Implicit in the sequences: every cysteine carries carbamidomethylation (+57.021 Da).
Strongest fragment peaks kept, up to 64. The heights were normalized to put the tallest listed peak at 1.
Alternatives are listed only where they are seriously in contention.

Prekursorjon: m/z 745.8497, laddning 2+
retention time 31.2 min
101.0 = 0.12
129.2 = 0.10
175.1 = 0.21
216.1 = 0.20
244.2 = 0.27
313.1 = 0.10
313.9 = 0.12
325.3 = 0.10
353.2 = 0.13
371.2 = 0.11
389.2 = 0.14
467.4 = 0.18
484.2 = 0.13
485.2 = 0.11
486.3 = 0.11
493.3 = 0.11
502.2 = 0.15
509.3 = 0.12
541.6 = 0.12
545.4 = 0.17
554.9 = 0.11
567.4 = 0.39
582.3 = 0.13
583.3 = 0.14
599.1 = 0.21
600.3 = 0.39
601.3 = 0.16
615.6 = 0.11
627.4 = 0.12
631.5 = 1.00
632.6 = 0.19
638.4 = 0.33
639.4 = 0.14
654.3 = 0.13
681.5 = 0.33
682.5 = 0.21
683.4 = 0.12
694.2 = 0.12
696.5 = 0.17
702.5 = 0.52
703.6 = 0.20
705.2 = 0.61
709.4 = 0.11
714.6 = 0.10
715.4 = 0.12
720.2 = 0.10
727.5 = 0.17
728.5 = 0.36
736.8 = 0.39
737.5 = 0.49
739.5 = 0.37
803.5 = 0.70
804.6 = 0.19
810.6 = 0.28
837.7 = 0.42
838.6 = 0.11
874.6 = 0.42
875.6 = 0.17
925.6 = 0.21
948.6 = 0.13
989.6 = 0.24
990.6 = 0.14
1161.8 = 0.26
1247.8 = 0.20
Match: QDSGNDATAPVM(ox)LR
How sure: 0.99
Modified residues: oxidation on M12; Cleavages seen: 6 of 13; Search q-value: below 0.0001; Organism: Toxoplasma gondii; Precursor neutral mass: 1489.685 Da
Matched peaks:
244.2  b2
313.1  b3-H2O
371.2  b4-NH3
484.2  b5-H2O
502.2  b5
600.3  b6-NH3
601.3  b6-NH3 M+1
631.5  y5
632.6  y5 M+1
702.5  y6
703.6  y6 M+1
736.8  parent-H2O 2+
803.5  y7
804.6  y7 M+1
874.6  y8
875.6  y8 M+1
989.6  y9
990.6  y9 M+1
1247.8  y12

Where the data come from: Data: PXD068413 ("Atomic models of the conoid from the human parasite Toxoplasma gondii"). This one is from Toxoplasma gondii. Proteolysis was carried out with trypsin. Recorded on Orbitrap Eclipse. MS2 resolution: low (0.5 m/z tolerance).